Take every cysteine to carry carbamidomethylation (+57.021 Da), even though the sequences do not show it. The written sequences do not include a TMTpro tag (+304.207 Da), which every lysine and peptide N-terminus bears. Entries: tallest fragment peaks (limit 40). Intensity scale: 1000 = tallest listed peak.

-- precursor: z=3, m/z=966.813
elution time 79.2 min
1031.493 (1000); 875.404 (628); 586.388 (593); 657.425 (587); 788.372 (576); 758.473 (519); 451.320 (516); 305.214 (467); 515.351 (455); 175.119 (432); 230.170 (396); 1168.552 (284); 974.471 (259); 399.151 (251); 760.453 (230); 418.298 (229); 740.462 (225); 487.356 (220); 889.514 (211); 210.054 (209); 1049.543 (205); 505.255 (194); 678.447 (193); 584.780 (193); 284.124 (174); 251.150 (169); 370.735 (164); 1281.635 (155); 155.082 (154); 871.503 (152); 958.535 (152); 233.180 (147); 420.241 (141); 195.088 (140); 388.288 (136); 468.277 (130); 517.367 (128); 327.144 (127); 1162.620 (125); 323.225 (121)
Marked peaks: 175.119 is y1; 505.255 is y4; 788.372 is y7; 875.404 is y8; 974.471 is y9; 1031.493 is y10; 1168.552 is y11; 584.780 is y11²⁺; 1281.635 is y12; 515.351 is b2; 586.388 is b3; 657.425 is b4; 758.473 is b5; 889.514 is b6; 1049.543 is b7; 1162.620 is b8; 740.462 is b5-H2O; 871.503 is b6-H2O; 487.356 is a2; 155.082 is int. GP; 195.088 is int. HG; 251.150 is int. LH; 284.124 is int. GPE; 399.151 is int. PEGD; 305.214 is whole tag
Possible sequences:
#1 PIAATMCIGPEGDLHGVSPGECAVR (prob. 98%)
Elemental formula: C116[13C]7H201N33[15N]2O39S3 | Calculated mass: 2897.4159 Da | Share of listed intensity explained: 73% | Neutral mass: 2897.417 Da | Order not fixed by the main ion series: P1-I2, G9-D13, P19-E21, C22-V24

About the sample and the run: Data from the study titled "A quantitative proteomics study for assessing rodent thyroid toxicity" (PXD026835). Source species: Rattus norvegicus. Tissue lysed in RIPA buffer with inhibitors; SP3 digestion with trypsin; TMTpro 16-plex labelling; two fractions; nano-LC (UltiMate 3000, NanoMate ESI) on Q Exactive HF, top-15 data-dependent acquisition. enzyme=trypsin. Spectra were recorded on Q Exactive HF using HCD fragmentation.